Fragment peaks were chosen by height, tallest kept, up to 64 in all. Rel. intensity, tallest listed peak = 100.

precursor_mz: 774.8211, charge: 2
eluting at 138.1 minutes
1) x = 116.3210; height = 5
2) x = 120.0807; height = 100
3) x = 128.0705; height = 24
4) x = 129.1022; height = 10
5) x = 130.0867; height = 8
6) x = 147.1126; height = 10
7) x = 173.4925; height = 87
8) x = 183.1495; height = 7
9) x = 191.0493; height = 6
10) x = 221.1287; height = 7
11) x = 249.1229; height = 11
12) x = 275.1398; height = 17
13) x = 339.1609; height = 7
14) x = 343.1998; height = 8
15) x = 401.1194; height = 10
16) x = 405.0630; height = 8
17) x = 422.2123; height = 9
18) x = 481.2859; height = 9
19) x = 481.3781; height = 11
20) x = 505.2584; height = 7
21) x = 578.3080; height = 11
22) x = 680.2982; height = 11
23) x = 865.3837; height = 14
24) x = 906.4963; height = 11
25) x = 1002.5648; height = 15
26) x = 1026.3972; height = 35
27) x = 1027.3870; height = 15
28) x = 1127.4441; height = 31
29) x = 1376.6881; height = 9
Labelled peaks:
147.1126	y1
680.2982	y6
865.3837	y8
1026.3972	y9
1127.4441	y10
128.0705	b1
275.1398	b2
422.2123	b3
129.1022	y1-H2O
130.0867	y1-NH3
505.2584	b4-H2O
120.0807	imm(F)
Top hit: [+27.9949]-VFFTC[+58.0055]NAC[+58.0055]GESVK
Probability correct: 85%
PTMs: formylation on the N-terminus, carboxymethylation on C5 and carboxymethylation on C8 | Calculated mass: 1547.6272 Da | Bonds covered: 7 of 12 | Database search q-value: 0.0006 | Precursor neutral mass: 1547.628 Da | Order taken from the database: N6-A7, C8-V12

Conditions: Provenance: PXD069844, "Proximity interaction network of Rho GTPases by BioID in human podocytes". Organism: Homo sapiens. Sample details: material: immortalized podocytes, streptavidin pulldown; treatment: BioID bait Cdc42; genotype: wild type. Peptides were produced with trypsin as the protease. Mass spectrometer used: Orbitrap Fusion.